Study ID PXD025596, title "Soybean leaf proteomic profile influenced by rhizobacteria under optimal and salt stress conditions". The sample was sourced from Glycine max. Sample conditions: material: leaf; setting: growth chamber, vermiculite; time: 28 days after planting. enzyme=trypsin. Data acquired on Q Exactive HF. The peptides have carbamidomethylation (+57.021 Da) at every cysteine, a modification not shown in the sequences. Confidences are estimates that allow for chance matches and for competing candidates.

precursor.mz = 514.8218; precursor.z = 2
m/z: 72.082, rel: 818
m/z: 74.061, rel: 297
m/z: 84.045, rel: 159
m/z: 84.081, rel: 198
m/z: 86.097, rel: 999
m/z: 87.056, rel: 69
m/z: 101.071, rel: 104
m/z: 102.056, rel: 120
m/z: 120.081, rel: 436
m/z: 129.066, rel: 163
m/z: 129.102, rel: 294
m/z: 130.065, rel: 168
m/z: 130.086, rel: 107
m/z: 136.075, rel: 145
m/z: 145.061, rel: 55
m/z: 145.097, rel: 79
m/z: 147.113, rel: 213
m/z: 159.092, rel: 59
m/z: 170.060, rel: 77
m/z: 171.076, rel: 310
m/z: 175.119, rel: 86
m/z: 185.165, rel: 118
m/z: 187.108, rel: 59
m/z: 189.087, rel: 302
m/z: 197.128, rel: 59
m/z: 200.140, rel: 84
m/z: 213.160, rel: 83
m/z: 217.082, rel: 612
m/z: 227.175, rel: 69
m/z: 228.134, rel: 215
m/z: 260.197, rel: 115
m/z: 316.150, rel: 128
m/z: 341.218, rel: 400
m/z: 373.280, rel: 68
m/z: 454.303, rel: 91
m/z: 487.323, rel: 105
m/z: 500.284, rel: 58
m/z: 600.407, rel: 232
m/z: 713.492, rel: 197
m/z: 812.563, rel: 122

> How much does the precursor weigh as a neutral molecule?
Using (m/z − 1.00728) × 2, the mass is 1027.629 Da.

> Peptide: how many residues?
9 residues in total.

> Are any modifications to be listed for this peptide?
The answer is no.

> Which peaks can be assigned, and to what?
147.113 = y1 | 260.197 = y2 | 373.280 = y3 | 487.323 = y4 | 600.407 = y5 | 713.492 = y6 | 812.563 = y7 | 217.082 = b2 | 316.150 = b3 | 129.102 = y1-H2O | 130.086 = y1-NH3 | 74.061 = a1 | 189.087 = a2 | 185.165 = int VL-CO | 200.140 = int LN-CO | 213.160 = int VL | 227.175 = int LL | 228.134 = int LN | 341.218 = int LLN | 454.303 = int LLNL | 72.082 = Imm-V | 84.081 = Imm-K-NH3 | 86.097 = Imm-L/I | 87.056 = Imm-N

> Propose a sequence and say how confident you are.
1. TDVLLNLLK, 99%

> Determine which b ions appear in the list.
b2 and b3.